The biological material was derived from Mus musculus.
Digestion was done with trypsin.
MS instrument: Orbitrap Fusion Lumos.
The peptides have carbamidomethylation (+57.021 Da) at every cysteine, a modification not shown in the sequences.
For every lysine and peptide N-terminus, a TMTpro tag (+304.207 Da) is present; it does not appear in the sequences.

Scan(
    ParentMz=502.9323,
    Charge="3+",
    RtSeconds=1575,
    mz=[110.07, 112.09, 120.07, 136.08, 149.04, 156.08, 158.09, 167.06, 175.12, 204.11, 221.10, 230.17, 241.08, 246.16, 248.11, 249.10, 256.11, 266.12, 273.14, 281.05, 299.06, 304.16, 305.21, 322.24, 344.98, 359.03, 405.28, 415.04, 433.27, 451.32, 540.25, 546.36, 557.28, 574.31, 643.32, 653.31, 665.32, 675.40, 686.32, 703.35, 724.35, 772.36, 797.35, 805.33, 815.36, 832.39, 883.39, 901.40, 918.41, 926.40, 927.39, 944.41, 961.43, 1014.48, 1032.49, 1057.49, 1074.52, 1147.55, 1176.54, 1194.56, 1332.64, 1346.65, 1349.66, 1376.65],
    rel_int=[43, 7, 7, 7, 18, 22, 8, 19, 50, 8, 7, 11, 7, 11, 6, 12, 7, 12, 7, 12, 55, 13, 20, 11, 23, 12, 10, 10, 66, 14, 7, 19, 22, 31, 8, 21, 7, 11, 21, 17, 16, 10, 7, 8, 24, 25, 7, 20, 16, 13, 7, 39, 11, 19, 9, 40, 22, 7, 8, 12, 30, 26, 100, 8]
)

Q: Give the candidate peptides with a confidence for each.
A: {"QIEEENRER": "confident"}

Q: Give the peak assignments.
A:
175.12: y1+
304.16: y2+
574.31: y4+
703.35: y5+
832.39: y6+
961.43: y7+
1074.52: y8+
433.27: b1+
546.36: b2+
675.40: b3+
158.09: y1-NH3+
557.28: y4-NH3+
686.32: y5-NH3+
815.36: y6-NH3+
944.41: y7-NH3+
1057.49: y8-NH3+
405.28: a1+
112.09: immonium R-NH3
305.21: intact tag

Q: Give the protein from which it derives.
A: Paired amphipathic helix protein Sin3a (Sin3a, Q60520), residues 917 to 925.

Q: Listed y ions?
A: y1, y2, y4, y5, y6, y7 and y8.

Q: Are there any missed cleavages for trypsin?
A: 1, on the C-terminal side of R7.